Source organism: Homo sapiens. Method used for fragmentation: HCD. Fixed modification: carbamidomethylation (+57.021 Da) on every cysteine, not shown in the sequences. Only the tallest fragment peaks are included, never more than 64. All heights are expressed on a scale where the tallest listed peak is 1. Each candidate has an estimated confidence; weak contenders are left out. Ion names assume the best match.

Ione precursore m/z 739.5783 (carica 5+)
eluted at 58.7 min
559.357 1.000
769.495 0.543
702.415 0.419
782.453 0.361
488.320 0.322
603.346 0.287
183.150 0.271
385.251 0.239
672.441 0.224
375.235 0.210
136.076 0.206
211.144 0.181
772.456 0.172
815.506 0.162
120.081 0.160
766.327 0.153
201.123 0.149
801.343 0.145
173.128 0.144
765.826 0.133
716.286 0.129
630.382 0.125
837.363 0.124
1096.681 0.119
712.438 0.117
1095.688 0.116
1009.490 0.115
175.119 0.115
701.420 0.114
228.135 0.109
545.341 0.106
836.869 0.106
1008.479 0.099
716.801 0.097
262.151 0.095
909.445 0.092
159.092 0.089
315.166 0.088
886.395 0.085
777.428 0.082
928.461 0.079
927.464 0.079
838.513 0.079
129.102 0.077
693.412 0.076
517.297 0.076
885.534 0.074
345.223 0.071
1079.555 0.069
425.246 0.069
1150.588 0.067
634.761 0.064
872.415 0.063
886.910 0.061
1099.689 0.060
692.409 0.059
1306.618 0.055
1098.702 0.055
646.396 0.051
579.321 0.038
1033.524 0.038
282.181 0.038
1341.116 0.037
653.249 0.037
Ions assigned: Y immonium at 136.076, internal SI-28 at 173.128, y1 at 175.119, internal PL-28 at 183.150, internal SI at 201.123, internal PL at 211.144, internal LN at 228.135, y2 at 262.151, internal PLA at 282.181, internal SLN at 315.166, y3 at 375.235, y7(2+) at 385.251, y4 at 488.320, y5 at 559.357, b11(2+) at 634.761, y6 at 672.441, b12(2+) at 716.286, b13(2+) at 765.826, b13(2+) 13C at 766.327, y7 at 769.495, b14(2+) at 801.343, b15(2+) at 836.869, b16(2+) at 886.395
Call: ESVADHHEAEYYVAAVYEHPSILSLNPLALISR - 90%
Modifications: none; Formula: C167H253N43O52; Calculated mass: 3692.8475 Da; Precursor mass error: +2.1 ppm; Intensity explained: 52%; Protein: Biotinidase (BTD, P43251); Organism: Homo sapiens